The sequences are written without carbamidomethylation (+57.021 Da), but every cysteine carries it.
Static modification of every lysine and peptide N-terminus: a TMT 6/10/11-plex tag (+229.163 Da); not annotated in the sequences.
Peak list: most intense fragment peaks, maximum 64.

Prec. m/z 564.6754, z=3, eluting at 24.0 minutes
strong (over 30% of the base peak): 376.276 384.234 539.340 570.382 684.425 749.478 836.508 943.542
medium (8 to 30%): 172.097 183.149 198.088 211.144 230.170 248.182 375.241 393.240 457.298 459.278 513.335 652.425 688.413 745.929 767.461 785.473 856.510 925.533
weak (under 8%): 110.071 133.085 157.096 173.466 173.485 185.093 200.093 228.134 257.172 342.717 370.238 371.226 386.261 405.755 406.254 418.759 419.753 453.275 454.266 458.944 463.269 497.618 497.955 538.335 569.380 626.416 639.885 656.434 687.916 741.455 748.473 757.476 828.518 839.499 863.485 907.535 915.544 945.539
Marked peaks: y1 = 376.276 | y2 = 539.340 | y3 = 652.425 | y4 = 749.478 | y4 2+ = 375.241 | y5 = 836.508 | y5 2+ = 418.759 | b2 = 386.261 | b3 = 457.298 | b4 = 570.382 | b5 = 684.425 | b6 = 785.473 | b7 = 856.510 | b8 = 943.542 | b6-H2O = 767.461 | b8-H2O = 925.533 | a5 = 656.434 | a6 = 757.476 | a7 = 828.518 | a8 = 915.544 | SP-CO internal = 157.096 | PI-CO internal = 183.149 | SP internal = 185.093 | PI internal = 211.144 | LN internal = 228.134 | tag ion = 230.170
What it could be:
  GVALNTASPIYK: 99%
Modified residues: only the fixed ones | Formula: C72[13C]8H132N16[15N]2O21 | Calculated monoisotopic mass: 1691.0024 Da | Mass error: +1.2 ppm | Explained intensity: 71% | Cleavages seen: 10 of 11 | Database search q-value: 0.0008 | Residues the ladder does not order: G1-V2

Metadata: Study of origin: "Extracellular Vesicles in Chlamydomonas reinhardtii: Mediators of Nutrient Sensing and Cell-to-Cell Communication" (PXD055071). The biological source of the sample is Chlamydomonas reinhardtii. The protease here was trypsin. The measurements used Orbitrap Fusion as the mass spectrometer and HCD for fragmentation.